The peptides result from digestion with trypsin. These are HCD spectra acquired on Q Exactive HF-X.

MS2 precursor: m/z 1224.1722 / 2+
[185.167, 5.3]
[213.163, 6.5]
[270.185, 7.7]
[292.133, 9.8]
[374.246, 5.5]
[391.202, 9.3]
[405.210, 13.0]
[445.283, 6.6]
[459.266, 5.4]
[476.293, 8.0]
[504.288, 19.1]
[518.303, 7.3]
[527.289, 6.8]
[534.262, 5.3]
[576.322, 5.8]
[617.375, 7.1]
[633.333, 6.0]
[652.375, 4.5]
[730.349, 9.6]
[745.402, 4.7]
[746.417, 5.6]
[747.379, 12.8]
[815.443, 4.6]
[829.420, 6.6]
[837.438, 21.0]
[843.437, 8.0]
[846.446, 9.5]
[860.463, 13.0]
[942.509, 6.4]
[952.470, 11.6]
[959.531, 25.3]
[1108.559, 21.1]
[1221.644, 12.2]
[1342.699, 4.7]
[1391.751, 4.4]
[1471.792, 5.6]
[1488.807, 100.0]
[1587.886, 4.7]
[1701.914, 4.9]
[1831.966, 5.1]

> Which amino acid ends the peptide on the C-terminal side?
That is lysine (K).

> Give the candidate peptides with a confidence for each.
VIGYAIENVPGLLGVDGGFMANIK
Posterior probability: 0.99

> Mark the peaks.
1488.807 = y15+, 959.531 = b9+, 1108.559 = y11+, 837.438 = y8+, 504.288 = b5+, 860.463 = b8+, 1221.644 = y12+, 952.470 = y9+, 292.133 = int. GYA, 843.437 = b8-NH3+, 476.293 = a5+, 270.185 = b3+, 617.375 = b6+, 445.283 = y4+, 213.163 = b2+, 942.509 = b9-NH3+, 576.322 = y5+, 1471.792 = y15-NH3+, 746.417 = b7+, 374.246 = y3+, 185.167 = a2+, 1701.914 = y17+, 1587.886 = y16+, 1391.751 = y14+

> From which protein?
Stress response regulator gls24 homolog (KII88_06070, A0AB35FZJ8, Leuconostoc gelidum), residues 30 to 53 (shared; other genes: 2).